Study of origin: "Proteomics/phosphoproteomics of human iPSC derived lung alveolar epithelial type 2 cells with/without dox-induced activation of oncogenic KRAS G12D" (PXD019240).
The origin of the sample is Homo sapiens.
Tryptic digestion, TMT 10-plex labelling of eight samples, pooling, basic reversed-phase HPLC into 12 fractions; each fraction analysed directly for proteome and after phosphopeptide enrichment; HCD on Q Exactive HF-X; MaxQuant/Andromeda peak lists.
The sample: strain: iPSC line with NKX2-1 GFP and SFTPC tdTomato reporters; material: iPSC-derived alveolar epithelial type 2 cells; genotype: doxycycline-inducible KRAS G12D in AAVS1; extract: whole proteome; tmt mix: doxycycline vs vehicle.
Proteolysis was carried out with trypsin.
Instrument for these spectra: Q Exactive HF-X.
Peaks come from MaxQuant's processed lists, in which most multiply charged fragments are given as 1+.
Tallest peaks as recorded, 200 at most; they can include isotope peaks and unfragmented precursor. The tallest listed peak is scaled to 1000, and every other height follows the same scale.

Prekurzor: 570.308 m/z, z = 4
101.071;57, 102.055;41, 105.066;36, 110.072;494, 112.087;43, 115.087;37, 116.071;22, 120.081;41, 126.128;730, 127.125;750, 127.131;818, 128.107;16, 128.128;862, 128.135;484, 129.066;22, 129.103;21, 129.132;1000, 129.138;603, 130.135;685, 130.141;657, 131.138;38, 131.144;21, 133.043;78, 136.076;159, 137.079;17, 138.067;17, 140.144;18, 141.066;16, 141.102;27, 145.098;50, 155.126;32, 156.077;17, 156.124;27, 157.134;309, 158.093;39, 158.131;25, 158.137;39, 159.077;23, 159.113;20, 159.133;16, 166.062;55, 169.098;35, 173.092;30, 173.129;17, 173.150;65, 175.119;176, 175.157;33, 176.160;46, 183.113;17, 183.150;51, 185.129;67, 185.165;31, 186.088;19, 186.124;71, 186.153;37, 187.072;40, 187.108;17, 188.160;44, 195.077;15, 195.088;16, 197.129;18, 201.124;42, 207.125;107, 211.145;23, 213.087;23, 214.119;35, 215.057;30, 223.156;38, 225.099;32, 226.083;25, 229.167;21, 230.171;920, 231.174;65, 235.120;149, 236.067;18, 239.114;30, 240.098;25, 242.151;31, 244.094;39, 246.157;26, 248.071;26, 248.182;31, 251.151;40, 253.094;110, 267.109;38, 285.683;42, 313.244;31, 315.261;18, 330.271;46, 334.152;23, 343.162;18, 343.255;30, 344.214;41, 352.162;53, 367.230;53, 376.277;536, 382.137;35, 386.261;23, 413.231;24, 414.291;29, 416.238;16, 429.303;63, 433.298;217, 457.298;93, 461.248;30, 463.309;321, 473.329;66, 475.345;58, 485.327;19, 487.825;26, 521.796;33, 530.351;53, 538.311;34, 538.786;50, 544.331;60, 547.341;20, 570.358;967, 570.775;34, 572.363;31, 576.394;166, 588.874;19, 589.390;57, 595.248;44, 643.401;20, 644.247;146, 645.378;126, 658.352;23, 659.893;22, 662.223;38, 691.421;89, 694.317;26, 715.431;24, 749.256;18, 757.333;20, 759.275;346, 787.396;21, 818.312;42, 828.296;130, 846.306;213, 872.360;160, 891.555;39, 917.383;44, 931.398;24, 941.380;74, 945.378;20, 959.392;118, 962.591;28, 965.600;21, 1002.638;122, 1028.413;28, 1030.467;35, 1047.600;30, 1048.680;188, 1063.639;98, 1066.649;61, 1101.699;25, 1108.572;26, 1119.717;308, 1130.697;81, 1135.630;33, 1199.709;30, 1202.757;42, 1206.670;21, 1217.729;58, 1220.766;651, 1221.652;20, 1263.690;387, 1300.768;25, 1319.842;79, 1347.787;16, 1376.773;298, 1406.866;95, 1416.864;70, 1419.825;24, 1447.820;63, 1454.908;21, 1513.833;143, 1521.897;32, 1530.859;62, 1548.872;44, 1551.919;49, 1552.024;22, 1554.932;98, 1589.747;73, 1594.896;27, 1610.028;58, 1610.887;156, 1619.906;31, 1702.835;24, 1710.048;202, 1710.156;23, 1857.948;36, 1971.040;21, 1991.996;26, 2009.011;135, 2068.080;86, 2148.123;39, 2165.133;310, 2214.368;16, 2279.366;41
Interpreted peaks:
ion	m/z
y1+ +K[+229.1629]	376.277
y2+ +S	463.309
y3+ +L	576.394
y4+ +D	691.421
y5+ +K[+229.1629]	1048.680
y6+ +A	1119.717
y7+ +T	1220.766
y8+ +V	1319.842
y9+ +S	1406.866
y10+ +D	1521.897
y14+	2068.080
y15+ +P	2165.133
b2+ +LP	211.145
b6+	757.333
b7+ +D	872.360
b8+ +S	959.392
b13+	1702.835
y2-H2O++	223.156
y6-H2O+	1101.699
y7-H2O+	1202.757
y11-NH3+	1619.906
y15-NH3+	2148.123
b8-H2O+	941.380
a2+	183.150
a8+	931.398
TAK[+229.1629] internal	530.351
AK[+229.1629]D internal	544.331
PC[+57.0215]RDD internal	644.247
TAK[+229.1629]D internal	645.378
PC[+57.0215]RDDD internal	759.275
imm R-NH3	112.087
imm C(cam)	133.043
intact tag	230.171
tag reporter	126.128
tag reporter	127.125
tag reporter	127.131
tag reporter	128.128
tag reporter	128.135
tag reporter	129.132
tag reporter	129.138
tag reporter	130.135
tag reporter	130.141
tag reporter	131.138
tag reporter	131.144
intact tag isotope	231.174
Candidate: LPC[+57.0215]RDDDSVTAK[+229.1629]DLSK[+229.1629]
Confidence: 99%
Calculated mass: 2277.2040 Da | Intensity explained: 57% | Bonds covered: 12 of 15 | From protein: ARF GTPase-activating protein GIT2 (GIT2, Q14161) | Location: 120-135 | Species: Homo sapiens | Measured neutral mass: 2277.203 Da | Residues the ladder does not order: C3-D6